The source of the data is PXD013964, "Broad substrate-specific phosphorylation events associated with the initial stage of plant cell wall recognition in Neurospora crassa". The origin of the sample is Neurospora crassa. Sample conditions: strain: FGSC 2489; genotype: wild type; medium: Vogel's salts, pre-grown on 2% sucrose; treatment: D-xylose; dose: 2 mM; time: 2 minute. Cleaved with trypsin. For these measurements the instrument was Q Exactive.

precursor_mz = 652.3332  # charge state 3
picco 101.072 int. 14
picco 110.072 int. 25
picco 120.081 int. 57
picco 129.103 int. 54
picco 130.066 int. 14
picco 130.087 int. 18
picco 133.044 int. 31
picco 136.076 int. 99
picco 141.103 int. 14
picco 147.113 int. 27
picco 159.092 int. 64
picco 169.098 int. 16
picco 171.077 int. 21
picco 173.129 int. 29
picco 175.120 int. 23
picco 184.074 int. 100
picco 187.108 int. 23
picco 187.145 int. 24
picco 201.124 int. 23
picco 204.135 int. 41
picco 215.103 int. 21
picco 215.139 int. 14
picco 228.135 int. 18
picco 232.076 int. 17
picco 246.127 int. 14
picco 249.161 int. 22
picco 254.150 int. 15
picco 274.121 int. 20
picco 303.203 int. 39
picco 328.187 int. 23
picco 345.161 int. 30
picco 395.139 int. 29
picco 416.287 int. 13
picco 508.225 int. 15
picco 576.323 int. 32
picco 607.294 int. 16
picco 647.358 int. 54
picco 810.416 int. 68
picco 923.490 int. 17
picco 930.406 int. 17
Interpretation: VDIWSLGC[Carbamidomethyl]TLYAC[Carbamidomethyl]LVGK
Estimated probability: 99%
Runners-up: none
Formula: C88H139N21O25S2; Calculated monoisotopic mass: 1953.9692 Da; Precursor mass error: +4.4 ppm; Explained intensity: 67%; Bond coverage: 9 of 16; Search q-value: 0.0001; Protein: non-specific serine/threonine protein kinase (stk-9, Q7S1L5); Residues: 295-311; Observed mass: 1953.978 Da
Fragment assignments:
136.076 → Imm-Y
810.416 → y7
159.092 → Imm-W
647.358 → y6
129.103 → y1-H2O
204.135 → y2
303.203 → y3
576.323 → y5
133.044 → Imm-C(cam)
345.161 → internal-AC[Carbamidomethyl]L
395.139 → internal-YAC[Carbamidomethyl]
173.129 → internal-SL-CO
147.113 → y1
187.145 → internal-TL-CO
328.187 → b3
201.124 → internal-SL
187.108 → a2
215.103 → b2
274.121 → internal-WS
130.087 → y1-NH3
232.076 → internal-AC[Carbamidomethyl]
508.225 → internal-LYAC[Carbamidomethyl]
215.139 → internal-TL
416.287 → y4